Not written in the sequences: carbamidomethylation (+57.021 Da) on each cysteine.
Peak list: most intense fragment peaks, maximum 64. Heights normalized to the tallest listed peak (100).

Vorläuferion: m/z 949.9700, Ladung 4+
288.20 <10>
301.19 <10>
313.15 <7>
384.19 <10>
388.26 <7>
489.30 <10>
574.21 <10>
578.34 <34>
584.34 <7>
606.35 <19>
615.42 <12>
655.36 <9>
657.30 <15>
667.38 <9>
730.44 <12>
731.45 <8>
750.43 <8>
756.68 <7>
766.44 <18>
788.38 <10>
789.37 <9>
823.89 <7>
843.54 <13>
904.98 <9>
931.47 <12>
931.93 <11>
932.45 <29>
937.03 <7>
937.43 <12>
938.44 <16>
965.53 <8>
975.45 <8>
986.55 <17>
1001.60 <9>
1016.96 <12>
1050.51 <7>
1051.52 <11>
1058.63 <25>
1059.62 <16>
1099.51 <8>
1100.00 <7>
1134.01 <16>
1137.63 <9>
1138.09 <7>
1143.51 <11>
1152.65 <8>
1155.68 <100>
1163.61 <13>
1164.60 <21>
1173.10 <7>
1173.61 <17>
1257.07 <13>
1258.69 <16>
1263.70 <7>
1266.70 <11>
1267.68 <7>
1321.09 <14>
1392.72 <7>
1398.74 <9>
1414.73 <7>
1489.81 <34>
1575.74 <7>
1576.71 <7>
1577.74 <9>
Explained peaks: {"288.20": "y2", "615.42": "y5", "730.44": "y6", "843.54": "y7", "1001.60": "y9", "1058.63": "y10", "1155.68": "y11", "578.34": "y11++", "1398.74": "y13", "1163.61": "y31+++", "574.21": "b4", "1575.74": "b12", "788.38": "b12++", "823.89": "b13++", "931.93": "b15++", "975.45": "b16++", "1099.51": "b18++", "1257.07": "b21++", "1321.09": "b22++", "1266.70": "y12-NH3", "1016.96": "b17-H2O++", "1134.01": "b19-H2O++", "313.15": "int PGGT"}
Shortlist:
* FCHEPCRPLHQLATDSTFSLDQPGGTLDLTLIR selected as M+1 (0.90)
Modified residues: only the fixed ones; Cleavages seen: 16 of 32; Protein: Transcription intermediary factor 1-beta (TRIM28, Q13263); Residues: 712-744; Species: Homo sapiens; Observed mass: 3795.851 Da (M+1 peak)

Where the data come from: The analysed material came from Homo sapiens. Recorded for this sample: strain: OVISE; material: cultured cells; genotype: ARID1A mutant with tet-inducible wild-type ARID1A; treatment: vehicle (DMSO); time: 96 h; medium: RPMI 1640 with 10% fetal calf serum. Acquired with HCD fragmentation.